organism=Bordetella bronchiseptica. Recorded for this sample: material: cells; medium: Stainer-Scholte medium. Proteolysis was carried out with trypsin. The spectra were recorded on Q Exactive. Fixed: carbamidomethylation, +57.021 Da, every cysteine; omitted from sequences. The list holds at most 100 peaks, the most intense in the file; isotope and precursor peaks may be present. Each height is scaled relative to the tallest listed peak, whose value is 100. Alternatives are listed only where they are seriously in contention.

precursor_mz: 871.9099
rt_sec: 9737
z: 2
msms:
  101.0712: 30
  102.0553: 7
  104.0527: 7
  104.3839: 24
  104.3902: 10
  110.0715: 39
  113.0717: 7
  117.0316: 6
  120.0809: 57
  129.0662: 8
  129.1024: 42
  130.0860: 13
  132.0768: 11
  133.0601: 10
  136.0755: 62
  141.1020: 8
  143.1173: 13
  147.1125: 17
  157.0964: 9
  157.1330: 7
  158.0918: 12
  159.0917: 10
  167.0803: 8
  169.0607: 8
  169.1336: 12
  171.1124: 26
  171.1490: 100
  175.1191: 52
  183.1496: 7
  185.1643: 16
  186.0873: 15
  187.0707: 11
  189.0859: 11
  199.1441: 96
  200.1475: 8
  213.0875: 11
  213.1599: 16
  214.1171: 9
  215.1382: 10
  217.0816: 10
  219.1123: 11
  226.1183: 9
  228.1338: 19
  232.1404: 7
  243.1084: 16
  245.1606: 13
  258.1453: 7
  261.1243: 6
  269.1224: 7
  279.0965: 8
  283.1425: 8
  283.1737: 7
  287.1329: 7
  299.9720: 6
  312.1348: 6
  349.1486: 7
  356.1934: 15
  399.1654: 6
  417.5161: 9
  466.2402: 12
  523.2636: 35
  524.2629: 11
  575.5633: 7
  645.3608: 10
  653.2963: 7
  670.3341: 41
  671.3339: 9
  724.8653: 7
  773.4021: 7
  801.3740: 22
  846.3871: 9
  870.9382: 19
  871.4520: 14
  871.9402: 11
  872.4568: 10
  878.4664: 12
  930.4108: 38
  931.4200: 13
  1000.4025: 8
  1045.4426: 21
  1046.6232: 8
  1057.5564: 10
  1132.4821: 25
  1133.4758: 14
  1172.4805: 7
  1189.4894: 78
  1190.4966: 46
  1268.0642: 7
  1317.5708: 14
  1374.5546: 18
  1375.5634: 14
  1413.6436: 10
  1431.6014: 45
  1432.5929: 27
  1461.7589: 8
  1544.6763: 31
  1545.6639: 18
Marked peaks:
m/z 101.0712: imm. Q
m/z 102.0553: imm. E
m/z 104.0527: imm. M
m/z 120.0809: imm. F
m/z 136.0755: imm. Y
m/z 143.1173: internal LG-CO
m/z 158.0918: y1-NH3
m/z 171.1124: internal LG
m/z 171.1490: a2
m/z 175.1191: y1
m/z 185.1643: internal VL-CO
m/z 186.0873: internal GQ
m/z 199.1441: b2
m/z 200.1475: b2 M+1
m/z 213.1599: internal VL
m/z 228.1338: internal LGG
m/z 243.1084: internal GGQ
m/z 349.1486: internal GGYA
m/z 356.1934: internal LGGQ
m/z 466.2402: y4
m/z 523.2636: y5
m/z 524.2629: y5 M+1
m/z 653.2963: y6-NH3
m/z 670.3341: y6
m/z 671.3339: y6 M+1
m/z 801.3740: y7
m/z 930.4108: y8
m/z 931.4200: y8 M+1
m/z 1045.4426: y9
m/z 1132.4821: y10
m/z 1133.4758: y10 M+1
m/z 1172.4805: y11-NH3
m/z 1189.4894: y11
m/z 1190.4966: y11 M+1
m/z 1317.5708: y12
m/z 1374.5546: y13
m/z 1375.5634: y13 M+1
m/z 1431.6014: y14
m/z 1432.5929: y14 M+1
m/z 1544.6763: y15
Assignment: VVLGGQGSDEMFGGYAR [0.99]
Mass error: -2.4 ppm | Matched intensity: 64% | Cleavages seen: 13 of 16 | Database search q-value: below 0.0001 | Source protein: asparagine synthase (glutamine-hydrolyzing) (asnB_3, A0ABR4RGB7) | Protein's organism: Bordetella bronchiseptica | Precursor neutral mass: 1741.805 Da